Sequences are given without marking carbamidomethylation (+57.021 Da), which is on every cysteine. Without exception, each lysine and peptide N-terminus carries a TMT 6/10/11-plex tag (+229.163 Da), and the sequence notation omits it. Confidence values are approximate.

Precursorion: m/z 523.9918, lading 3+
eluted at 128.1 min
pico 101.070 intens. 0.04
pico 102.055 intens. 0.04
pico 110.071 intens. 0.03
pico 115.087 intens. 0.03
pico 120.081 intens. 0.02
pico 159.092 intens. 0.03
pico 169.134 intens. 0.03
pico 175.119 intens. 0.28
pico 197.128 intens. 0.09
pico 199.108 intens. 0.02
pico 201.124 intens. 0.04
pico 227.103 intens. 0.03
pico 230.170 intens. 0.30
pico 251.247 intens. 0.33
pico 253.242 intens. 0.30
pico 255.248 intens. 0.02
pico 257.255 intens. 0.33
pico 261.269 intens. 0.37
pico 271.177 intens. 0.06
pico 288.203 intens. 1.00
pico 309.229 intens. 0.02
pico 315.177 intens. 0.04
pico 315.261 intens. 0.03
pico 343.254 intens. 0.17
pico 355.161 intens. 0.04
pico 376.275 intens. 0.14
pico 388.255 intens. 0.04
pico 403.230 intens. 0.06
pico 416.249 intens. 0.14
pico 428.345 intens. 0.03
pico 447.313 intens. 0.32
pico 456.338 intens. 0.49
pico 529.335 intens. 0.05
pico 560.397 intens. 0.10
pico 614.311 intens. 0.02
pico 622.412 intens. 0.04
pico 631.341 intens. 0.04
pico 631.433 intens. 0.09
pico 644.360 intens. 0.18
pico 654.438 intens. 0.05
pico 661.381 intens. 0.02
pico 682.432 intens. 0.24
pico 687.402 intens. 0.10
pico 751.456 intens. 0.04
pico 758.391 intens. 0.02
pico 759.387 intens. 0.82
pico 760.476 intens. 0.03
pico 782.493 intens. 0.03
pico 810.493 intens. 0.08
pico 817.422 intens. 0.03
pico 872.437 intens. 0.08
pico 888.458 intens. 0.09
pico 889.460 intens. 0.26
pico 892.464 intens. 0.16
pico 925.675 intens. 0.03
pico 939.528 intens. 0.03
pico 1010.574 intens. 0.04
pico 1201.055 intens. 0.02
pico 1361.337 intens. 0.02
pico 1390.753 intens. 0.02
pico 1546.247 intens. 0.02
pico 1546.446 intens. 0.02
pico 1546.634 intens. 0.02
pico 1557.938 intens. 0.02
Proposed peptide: LIPEQEALAK
ID confidence: very high
Chemical formula: C66[13C]8H126N14[15N]2O20
Calculated monoisotopic mass: 1568.9543 Da
Precursor error: -0.5 ppm
Explained intensity: 29%
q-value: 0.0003
Source protein: Uncharacterized protein (MGAL_10B079469, A0A8B6F4P3)
Observed mass: 1568.954 Da
Order taken from the database: P3-E4
Fragment annotation: 101.070 imm Q; 102.055 imm E; 230.170 tag ion; 315.261 a1; 343.254 b1; 355.161 internal PEQ; 376.275 y1; 428.345 a2; 447.313 y2; 456.338 b2; 560.397 y3; 631.433 y4; 654.438 a4; 682.432 b4; 760.476 y5; 782.493 a5; 810.493 b5; 939.528 b6; 1010.574 b7

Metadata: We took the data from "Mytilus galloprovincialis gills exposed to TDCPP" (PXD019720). Species: Mytilus galloprovincialis. Experimental condition: run type: fraction series; material: gills; mixed conditions: control, solvent control (acetone) and TDCPP 10 µg/L at 7 and 28 days; extract: high pH reversed-phase peptide fraction; fraction: fraction 4. Proteins were subjected to digestion with trypsin. Instrument: LTQ Orbitrap Elite.